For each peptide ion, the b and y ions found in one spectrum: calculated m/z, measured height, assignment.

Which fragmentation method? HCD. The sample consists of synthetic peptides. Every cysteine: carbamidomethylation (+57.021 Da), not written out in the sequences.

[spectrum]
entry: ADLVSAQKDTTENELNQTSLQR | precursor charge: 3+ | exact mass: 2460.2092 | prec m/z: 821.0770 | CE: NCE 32
mass         rel. int. %  ion
======================================
846.443      100.0        y7
300.155      99.1         b3
604.341      57.3         y5
175.119      52.1         y1
959.527      46.3         y8
503.294      42.6         y4
732.400      40.0         y6
303.178      26.1         y2
1032.004     25.2         y18^2
399.224      24.2         b4
1023.485     21.7         b19^2
1202.612     19.4         y10
187.071      17.6         b2
929.445      15.5         b17^2
751.852      15.4         b14^2
687.331      12.9         b13^2
1081.538     12.4         y19^2
928.473      12.1         b9
416.262      10.0         y3
486.256      9.8          b5

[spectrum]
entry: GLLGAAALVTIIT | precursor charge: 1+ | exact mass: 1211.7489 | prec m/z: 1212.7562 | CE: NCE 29
mass         rel. int. %  ion
======================================
667.414      100.0        b8
554.330      99.7         b7
867.530      72.5         b10
766.482      59.7         b9
483.293      44.5         b6
980.614      40.8         b11
341.218      40.8         b4
412.255      21.3         b5

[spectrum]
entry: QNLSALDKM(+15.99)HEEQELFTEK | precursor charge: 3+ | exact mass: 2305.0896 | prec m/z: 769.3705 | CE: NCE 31
mass         rel. int. %  ion
======================================
742.373      100.0        b7
975.959      61.1         y16^2
243.109      60.5         b2
377.203      48.8         y3
1032.501     38.7         y17^2
147.113      37.4         y1
1023.499     36.8         y8
524.271      36.6         y4
782.869      32.4         y12^2
840.383      29.3         y13^2
932.443      28.6         y15^2
276.155      25.4         y2
1289.601     25.3         y10
356.193      24.2         b3
896.925      24.2         y14^2
1152.542     21.4         y9
645.304      18.8         y10^2
637.356      17.3         y5
718.822      14.6         y11^2
1089.523     8.2          y18^2
766.398      7.7          y6
894.457      7.5          y7

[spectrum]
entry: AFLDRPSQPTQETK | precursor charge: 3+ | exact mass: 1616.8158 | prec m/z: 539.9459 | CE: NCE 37
mass         rel. int. %  ion
======================================
700.362      100.0        y12^2
703.362      58.1         y6
248.160      55.9         y2
219.113      43.8         b2
643.820      41.2         y11^2
147.113      30.3         y1
586.307      27.9         y10^2
606.309      15.5         y5
1015.505     12.8         y9
377.203      11.9         y3
773.897      11.3         y13^2
352.185      9.9          y6^2
505.262      8.8          y4
915.468      5.8          b8
603.325      4.2          b5
787.410      3.4          b7
918.453      2.9          y8
508.256      2.8          y9^2
1171.607     1.5          y10

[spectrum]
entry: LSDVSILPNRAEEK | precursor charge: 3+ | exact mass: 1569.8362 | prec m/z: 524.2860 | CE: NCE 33
mass         rel. int. %  ion
======================================
201.123      100.0        b2
147.113      93.8         y1
843.432      90.0         y7
578.820      83.4         y10^2
729.383      72.8         y13^2
685.867      60.5         y12^2
628.354      43.5         y11^2
422.220      38.7         y7^2
478.762      33.4         y8^2
956.516      32.1         y8
316.150      31.7         b3
276.155      23.7         y2
535.304      22.6         y9^2
415.219      18.1         b4
615.335      16.1         b6
1156.632     14.2         y10
405.198      7.7          y3
203.103      7.1          y3^2

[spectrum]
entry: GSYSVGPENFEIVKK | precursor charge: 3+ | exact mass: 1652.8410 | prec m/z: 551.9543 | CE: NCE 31
mass         rel. int. %  ion
======================================
552.308      100.0        y9^2
580.819      72.0         y10^2
673.869      26.1         y12^2
630.353      22.4         y11^2
147.113      14.4         y1
275.208      10.2         y2
755.401      8.0          y13^2
145.061      7.7          b2
877.514      6.8          y7
1160.631     6.7          y10
1006.557     5.3          y8
374.276      4.2          y3
763.471      4.0          y6
487.360      3.2          y4
616.403      3.1          y5
395.156      2.9          b4
1103.609     2.8          y9
308.124      2.3          b3
439.261      1.9          y7^2

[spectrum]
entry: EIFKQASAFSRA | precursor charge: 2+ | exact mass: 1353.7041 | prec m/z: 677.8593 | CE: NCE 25
mass         rel. int. %  ion
======================================
556.796      100.0        y10^2
837.421      89.5         y8
709.363      67.8         y7
638.326      38.6         y6
483.262      38.0         y9^2
243.134      29.1         b2
646.356      20.2         b5
965.516      19.9         y9
633.336      18.9         b11^2
613.338      15.5         y11^2
390.202      14.3         b3
1112.585     14.1         y10
551.294      11.7         y5
717.393      11.4         b6
480.257      10.9         y4
518.297      8.5          b4
333.188      8.0          y3
246.156      2.9          y2
804.425      2.7          b7
875.462      2.6          b8
1022.531     1.9          b9
419.214      1.2          y8^2

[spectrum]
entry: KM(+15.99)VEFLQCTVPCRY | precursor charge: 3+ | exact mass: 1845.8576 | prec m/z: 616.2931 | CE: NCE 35
mass         rel. int. %  ion
======================================
595.266      100.0        y4
651.317      32.9         b5
182.081      25.3         y1
298.136      23.3         y4^2
764.401      19.7         b6
795.382      14.9         y6
694.334      13.9         y5
955.412      13.9         y7
504.249      10.8         b4
498.213      6.4          y3
382.704      6.3          b6^2
892.460      6.0          b7
446.733      4.9          b7^2
338.182      3.7          y2
375.206      3.1          b3
276.138      1.8          b2
526.749      1.7          b8^2
326.162      1.5          b5^2
347.671      1.3          y5^2
1083.471     1.3          y8
1153.538     1.0          b9
1052.490     0.8          b8

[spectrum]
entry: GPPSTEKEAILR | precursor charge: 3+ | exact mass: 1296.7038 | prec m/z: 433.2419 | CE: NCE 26
mass         rel. int. %  ion
======================================
572.322      100.0        y10^2
155.081      12.6         b2
523.796      8.9          y9^2
480.280      4.3          y8^2
601.367      3.2          y5
175.119      3.0          y1
472.324      3.0          y4
729.462      2.1          y6
288.203      2.1          y2
401.287      1.8          y3
959.552      1.4          y8
858.504      1.3          y7
252.134      0.9          b3
365.235      0.9          y6^2
1046.584     0.8          y9
201.147      0.4          y3^2
339.166      0.3          b4
440.214      0.3          b5
620.848      0.3          y11^2
449.219      0.3          b9^2

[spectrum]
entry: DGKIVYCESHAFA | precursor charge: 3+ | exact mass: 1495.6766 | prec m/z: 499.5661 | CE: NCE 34
mass         rel. int. %  ion
======================================
513.303      100.0        b5
414.235      62.5         b4
301.151      35.7         b3
676.366      28.1         b6
821.325      23.3         y7
532.251      22.6         y5
661.294      16.4         y6
445.219      14.1         y4
595.269      13.3         b10^2
237.123      11.4         y2
1052.472     8.3          b9
630.788      6.4          b11^2
173.056      3.7          b2
984.388      3.7          y8
411.166      3.3          y7^2

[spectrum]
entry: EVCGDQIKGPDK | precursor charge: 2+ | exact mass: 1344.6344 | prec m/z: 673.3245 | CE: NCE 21
mass         rel. int. %  ion
======================================
559.269      100.0        y10^2
416.214      34.9         y4
957.500      32.2         y9
1117.531     25.8         y10
544.309      17.1         y5
785.452      16.3         y7
802.340      15.4         b7
608.803      11.7         y11^2
229.118      10.8         b2
1199.536     9.7          b11
147.113      8.6          y1
389.149      8.3          b3
930.435      4.4          b8
900.479      3.9          y8
689.256      3.4          b6
561.197      3.4          b5
657.393      3.3          y6
479.254      2.6          y9^2

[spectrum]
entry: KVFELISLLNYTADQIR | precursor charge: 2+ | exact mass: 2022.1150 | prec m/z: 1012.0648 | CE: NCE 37
mass         rel. int. %  ion
======================================
1293.680     100.0        y11
416.262      76.7         y3
175.119      63.5         y1
1406.764     57.1         y12
980.480      44.7         y8
1093.564     39.9         y9
288.203      32.2         y2
1206.648     25.3         y10
1795.959     22.3         y15
617.366      21.1         b5
1519.848     17.7         y13
866.437      16.0         y7
531.289      14.9         y4
504.282      14.0         b4
228.171      13.2         b2
1648.891     12.6         y14
375.239      10.9         b3
703.373      10.7         y6